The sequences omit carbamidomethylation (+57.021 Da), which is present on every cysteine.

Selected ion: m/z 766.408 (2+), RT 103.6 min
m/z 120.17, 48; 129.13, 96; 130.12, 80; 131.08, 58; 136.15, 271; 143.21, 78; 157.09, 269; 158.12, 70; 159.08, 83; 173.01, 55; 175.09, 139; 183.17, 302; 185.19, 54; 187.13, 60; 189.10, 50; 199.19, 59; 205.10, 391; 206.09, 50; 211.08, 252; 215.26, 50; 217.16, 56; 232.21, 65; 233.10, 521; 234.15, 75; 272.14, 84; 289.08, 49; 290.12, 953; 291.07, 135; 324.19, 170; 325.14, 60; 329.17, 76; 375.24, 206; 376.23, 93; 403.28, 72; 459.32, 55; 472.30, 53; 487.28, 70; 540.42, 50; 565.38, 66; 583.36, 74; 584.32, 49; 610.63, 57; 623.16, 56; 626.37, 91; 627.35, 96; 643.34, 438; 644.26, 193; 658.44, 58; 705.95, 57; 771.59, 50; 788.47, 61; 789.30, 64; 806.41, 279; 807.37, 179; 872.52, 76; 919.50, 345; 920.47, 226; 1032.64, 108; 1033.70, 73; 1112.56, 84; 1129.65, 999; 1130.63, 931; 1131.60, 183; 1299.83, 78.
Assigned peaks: 1129.65 y9 | 290.12 b3 | 233.10 b2 | 643.34 y5 | 205.10 a2 | 919.50 y7 | 806.41 y6 | 136.15 Y immonium | 157.09 y1-H2O | 920.47 y7 isotope | 375.24 a4 | 644.26 y5 isotope | 807.37 y6 isotope | 175.09 y1 | 1032.64 y8 | 626.37 y5-NH3 | 1112.56 y9-NH3 | 272.14 b3-H2O or y2-NH3 | 159.08 W immonium | 1299.83 y11 | 872.52 b8-NH3 | 1033.70 y8 isotope | 403.28 b4 | 565.38 y9++ | 789.30 y6-NH3 | 788.47 y6-H2O | 472.30 a5 | 289.08 y2
Hits: {"TMGLPILYPWANR": "almost certain"}
Mods: none
Formula: C72H110N18O17S
Monoisotopic mass: 1530.8017 Da
Cleavages seen: 9 of 12
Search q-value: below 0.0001
Protein's organism: Mycolicibacterium smegmatis
Measured neutral mass: 1530.801 Da
Residues whose order the peaks leave open: T1-M2, P9-A11

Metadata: This one is from Mycolicibacterium smegmatis. Sample details: material: whole cells; medium: Middlebrook 7H9; time: mid-exponential phase (OD600 0.8); genotype: nagA deletion mutant. Digestion was done with trypsin. The measurements were made on Orbitrap Fusion. Fragment m/z values are accurate only to about 0.5.